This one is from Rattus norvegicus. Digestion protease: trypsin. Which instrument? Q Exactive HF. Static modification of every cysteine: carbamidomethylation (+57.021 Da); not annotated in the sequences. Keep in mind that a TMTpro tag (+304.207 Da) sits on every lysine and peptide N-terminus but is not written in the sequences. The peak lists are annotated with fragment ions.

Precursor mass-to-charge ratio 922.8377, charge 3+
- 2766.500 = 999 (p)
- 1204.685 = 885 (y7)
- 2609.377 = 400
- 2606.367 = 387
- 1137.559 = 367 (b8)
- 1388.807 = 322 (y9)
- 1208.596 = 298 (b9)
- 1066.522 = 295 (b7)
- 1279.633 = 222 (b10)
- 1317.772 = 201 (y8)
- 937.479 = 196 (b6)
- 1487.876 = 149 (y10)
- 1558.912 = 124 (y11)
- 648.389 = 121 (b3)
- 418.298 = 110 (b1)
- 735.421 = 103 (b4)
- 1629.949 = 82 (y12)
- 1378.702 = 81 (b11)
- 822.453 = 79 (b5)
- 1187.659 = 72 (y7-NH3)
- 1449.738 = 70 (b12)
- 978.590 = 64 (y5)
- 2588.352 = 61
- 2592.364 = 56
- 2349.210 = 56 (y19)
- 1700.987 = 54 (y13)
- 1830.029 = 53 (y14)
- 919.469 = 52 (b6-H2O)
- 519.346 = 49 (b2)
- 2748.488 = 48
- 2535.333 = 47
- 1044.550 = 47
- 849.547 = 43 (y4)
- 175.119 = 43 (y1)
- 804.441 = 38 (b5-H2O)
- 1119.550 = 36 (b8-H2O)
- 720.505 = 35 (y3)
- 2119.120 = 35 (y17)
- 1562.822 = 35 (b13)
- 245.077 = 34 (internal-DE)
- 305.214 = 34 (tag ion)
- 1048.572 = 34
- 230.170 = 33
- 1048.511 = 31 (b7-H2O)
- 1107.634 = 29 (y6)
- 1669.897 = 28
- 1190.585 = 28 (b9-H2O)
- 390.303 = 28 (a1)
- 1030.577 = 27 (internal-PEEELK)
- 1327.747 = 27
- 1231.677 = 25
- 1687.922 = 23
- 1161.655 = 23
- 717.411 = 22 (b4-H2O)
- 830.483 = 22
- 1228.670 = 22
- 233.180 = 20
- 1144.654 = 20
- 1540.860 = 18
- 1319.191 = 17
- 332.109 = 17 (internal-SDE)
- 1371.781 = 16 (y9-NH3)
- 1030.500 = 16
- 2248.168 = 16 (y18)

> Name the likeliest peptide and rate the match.
- LTESSDEAAAVALPEEELKR - secure

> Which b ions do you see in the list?
b1, b2, b3, b4, b5, b6, b7, b8, b9, b10, b11, b12 and b13.